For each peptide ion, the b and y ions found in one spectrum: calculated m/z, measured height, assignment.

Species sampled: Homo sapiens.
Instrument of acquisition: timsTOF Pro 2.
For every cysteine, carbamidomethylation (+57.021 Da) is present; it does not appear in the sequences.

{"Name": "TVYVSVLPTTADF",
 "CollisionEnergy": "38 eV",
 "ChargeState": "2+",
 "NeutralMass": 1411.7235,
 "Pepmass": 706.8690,
 "productMz": [281.113,651.298,364.187,554.246,463.255,649.356,762.440,764.383,550.287],
 "rel_int": [100,79,54,53,44,33,31,31,29],
 "label": ["y2","y6","b3","y5","b4","b6","b7","y7","b5"]}

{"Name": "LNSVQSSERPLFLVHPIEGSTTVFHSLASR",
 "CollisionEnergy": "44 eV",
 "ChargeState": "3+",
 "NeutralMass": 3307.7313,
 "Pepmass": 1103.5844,
 "productMz": [801.418,315.166,854.462,869.947,1358.706,1211.638],
 "rel_int": [100,92,81,65,24,23],
 "label": ["y15(2+)","b3","b15(2+)","y16(2+)","b12","b11"]}

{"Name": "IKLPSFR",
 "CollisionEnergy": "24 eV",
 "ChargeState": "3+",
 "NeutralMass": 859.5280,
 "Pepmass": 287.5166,
 "productMz": [409.219,355.270,242.186,270.181,506.272,619.356],
 "rel_int": [100,38,35,30,28,26],
 "label": ["y3","b3","b2","b5(2+)","y4","y5"]}

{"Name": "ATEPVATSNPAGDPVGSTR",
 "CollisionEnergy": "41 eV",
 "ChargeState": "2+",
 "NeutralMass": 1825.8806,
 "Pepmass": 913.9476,
 "productMz": [1407.675,616.341,731.368,956.480,569.293,399.187,788.390,871.416,420.220,1096.527,498.256,859.427,968.468,670.341,1039.505,1211.554,1070.522,1157.555,1329.639,1464.697],
 "rel_int": [100,88,82,80,77,76,75,73,72,72,69,66,64,55,55,53,46,46,30,9],
 "label": ["b15","y6","y7","y10","b6","b4","y8","b9","y4","b12","b5","y9","b10","b7","b11","b13","y11","y12","y14","b16"]}

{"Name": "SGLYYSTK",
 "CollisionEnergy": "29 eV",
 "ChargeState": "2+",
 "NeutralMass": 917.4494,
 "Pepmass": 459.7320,
 "productMz": [498.256,661.319,774.403,258.145,335.193,248.160,831.425],
 "rel_int": [100,79,76,57,33,31,30],
 "label": ["y4","y5","y6","b3","y3","y2","y7"]}

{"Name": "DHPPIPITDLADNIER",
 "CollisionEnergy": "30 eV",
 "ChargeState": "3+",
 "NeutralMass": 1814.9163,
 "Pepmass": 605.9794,
 "productMz": [560.283,415.722,329.171,523.759,359.180,550.293,646.315,821.410,986.494,782.422,657.336,945.464,385.713,628.828,531.289,770.420,1046.511,1399.685,830.437,717.353,473.235],
 "rel_int": [100,87,41,39,36,34,34,31,31,29,25,23,22,22,19,19,18,16,16,15,3],
 "label": ["b5","y7(2+)","b6(2+)","y9(2+)","y6(2+)","b10(2+)","y5","b15(2+)","b9","y14(2+)","b6","y8","b7(2+)","y11(2+)","y4","b7","y9","b13","y7","y6","y8(2+)"]}

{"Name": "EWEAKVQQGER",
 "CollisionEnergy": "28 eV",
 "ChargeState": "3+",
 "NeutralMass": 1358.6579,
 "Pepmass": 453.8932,
 "productMz": [522.775,445.172,458.254,422.735,516.209,871.431,615.815,915.501,593.280,844.464,1044.543,316.129],
 "rel_int": [100,81,71,63,63,60,54,52,50,47,35,17],
 "label": ["y9(2+)","b3","y8(2+)","y7(2+)","b4","b7","y10(2+)","y8","b10(2+)","y7","y9","b2"]}

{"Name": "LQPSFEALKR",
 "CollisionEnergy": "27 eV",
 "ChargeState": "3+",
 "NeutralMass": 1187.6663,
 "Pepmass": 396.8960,
 "productMz": [850.478,616.378,763.446,487.335,474.269,382.227,426.235,416.298,425.743,303.214,773.383],
 "rel_int": [100,81,45,38,36,28,18,15,13,11,10],
 "label": ["y7","y5","y6","y4","y8(2+)","y6(2+)","b4","y3","y7(2+)","y2","b7"]}

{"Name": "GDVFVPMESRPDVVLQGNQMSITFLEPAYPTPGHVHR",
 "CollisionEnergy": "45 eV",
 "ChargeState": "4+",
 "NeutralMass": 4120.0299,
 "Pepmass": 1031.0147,
 "productMz": [419.193,861.442,450.744,518.261,272.124,885.448,532.275,961.500,810.918,1091.049,1100.530,605.327,1063.543,615.314,702.379,875.397,1200.588,1027.020,616.320,1330.610,1396.221,1231.633,900.480,1176.581,1360.676,917.984,548.305,962.429,1473.760,737.383,913.959],
 "rel_int": [100,83,82,74,71,71,64,64,56,49,47,46,44,43,41,41,40,39,38,38,36,35,34,31,29,26,24,23,17,6,6],
 "label": ["b4","y15(2+)","y8(2+)","b5","b3","b16(2+)","y9(2+)","y17(2+)","y14(2+)","y19(2+)","b20(2+)","y5","y9","b6","y6","b8","b22(2+)","y18(2+)","y11(2+)","b12","y25(2+)","y11","y8","y21(2+)","y12","y16(2+)","y4","b9","y13","y13(2+)","b17(2+)"]}

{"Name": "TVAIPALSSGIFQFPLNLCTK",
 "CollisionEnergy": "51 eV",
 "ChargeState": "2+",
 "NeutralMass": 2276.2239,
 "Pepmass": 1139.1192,
 "productMz": [897.504,553.334,482.297,753.451,408.191,521.275,1611.820,635.318,272.160,1120.582,666.419,385.245,1529.836,845.455,1267.650,1432.783,1285.715,992.523,1010.588,1524.788],
 "rel_int": [100,99,86,82,77,75,70,67,63,63,61,59,52,48,43,33,28,24,22,12],
 "label": ["b10","b6","b5","b8","y3","y4","y14","y5","b3","y9","b7","b4","b15","y7","y10","b14","b13","y8","b11","y13"]}

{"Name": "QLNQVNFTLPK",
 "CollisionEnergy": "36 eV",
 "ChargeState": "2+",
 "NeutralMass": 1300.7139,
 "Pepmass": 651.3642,
 "productMz": [719.409,242.150,605.366,356.193,458.297,818.477,357.250,484.251,844.431,1060.579,1058.563,244.166,945.479,583.320,946.536],
 "rel_int": [100,91,91,90,85,81,67,67,60,54,50,48,46,39,28],
 "label": ["y6","b2","y5","b3","y4","y7","y3","b4","b7","y9","b9","y2","b8","b5","y8"]}

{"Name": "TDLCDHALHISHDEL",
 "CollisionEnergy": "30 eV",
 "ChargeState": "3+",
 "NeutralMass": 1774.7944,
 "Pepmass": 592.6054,
 "productMz": [586.296,643.810,700.822,517.767,513.230,758.336,376.171,837.881,723.825,822.857,600.262,713.346,926.404,850.405,780.367,1286.612,1034.526,371.645,813.320],
 "rel_int": [100,93,66,66,65,60,60,59,54,54,48,46,43,42,35,31,30,28,16],
 "label": ["y10(2+)","y11(2+)","b12(2+)","y9(2+)","y4","b13(2+)","y3","y14(2+)","y12(2+)","b14(2+)","y5","y6","b8","y7","y13(2+)","y11","y9","b6(2+)","b7"]}

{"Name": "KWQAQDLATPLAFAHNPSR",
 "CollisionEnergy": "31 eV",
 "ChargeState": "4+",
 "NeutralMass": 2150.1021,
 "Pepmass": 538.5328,
 "productMz": [506.770,641.339,315.182,570.296,642.336,473.247,681.343,1012.532,443.240,610.306,555.296,941.484,757.363,828.411,870.447,899.448],
 "rel_int": [100,79,68,62,54,51,51,48,46,37,36,34,30,28,13,9],
 "label": ["y9(2+)","y12(2+)","b2","b10(2+)","b5","y4","y6","y9","b3","y5","y10(2+)","b8","b6","y7","b7","y8"]}

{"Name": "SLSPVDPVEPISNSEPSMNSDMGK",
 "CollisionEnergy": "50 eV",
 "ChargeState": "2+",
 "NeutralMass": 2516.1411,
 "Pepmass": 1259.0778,
 "productMz": [599.304,537.234,795.425,484.277,924.467,1593.688,966.402,782.317,1134.604],
 "rel_int": [100,65,64,62,52,46,44,41,41],
 "label": ["b6","y5","b8","b5","b9","y15","y9","y7","b11"]}